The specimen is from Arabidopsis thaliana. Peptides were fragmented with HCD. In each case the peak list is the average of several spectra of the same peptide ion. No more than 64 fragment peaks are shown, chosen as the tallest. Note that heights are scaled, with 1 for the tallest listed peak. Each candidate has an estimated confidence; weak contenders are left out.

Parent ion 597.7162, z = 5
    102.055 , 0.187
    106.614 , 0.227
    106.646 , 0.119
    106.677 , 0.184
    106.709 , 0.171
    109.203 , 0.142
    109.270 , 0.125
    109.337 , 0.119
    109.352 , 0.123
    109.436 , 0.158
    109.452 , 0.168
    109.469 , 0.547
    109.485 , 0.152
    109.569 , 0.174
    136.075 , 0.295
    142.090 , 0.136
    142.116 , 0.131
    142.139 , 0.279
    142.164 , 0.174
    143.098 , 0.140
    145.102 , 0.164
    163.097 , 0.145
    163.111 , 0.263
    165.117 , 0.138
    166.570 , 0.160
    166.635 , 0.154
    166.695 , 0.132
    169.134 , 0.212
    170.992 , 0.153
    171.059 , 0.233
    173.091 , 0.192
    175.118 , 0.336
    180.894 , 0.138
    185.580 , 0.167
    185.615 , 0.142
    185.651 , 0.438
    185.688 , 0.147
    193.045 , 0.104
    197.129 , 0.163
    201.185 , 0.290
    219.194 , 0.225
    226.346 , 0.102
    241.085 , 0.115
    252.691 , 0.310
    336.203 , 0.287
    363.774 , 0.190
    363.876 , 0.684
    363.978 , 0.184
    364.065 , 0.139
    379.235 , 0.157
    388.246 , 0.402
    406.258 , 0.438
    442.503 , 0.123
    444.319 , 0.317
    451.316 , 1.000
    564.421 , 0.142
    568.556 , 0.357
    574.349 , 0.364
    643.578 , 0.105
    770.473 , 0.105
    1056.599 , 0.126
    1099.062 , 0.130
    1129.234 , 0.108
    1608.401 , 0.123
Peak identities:
451.316: y1 +K[iTRAQ8plex]
406.258: b1 +[iTRAQ8plex]-T
574.349: b3 +PA
770.473: b5 +PV
1099.062: y19-H2O++
102.055: imm. E
Top candidate: [iTRAQ8plex]-TPAPVVTEASSEESGNTATAESIK[iTRAQ8plex] [about even, 60%]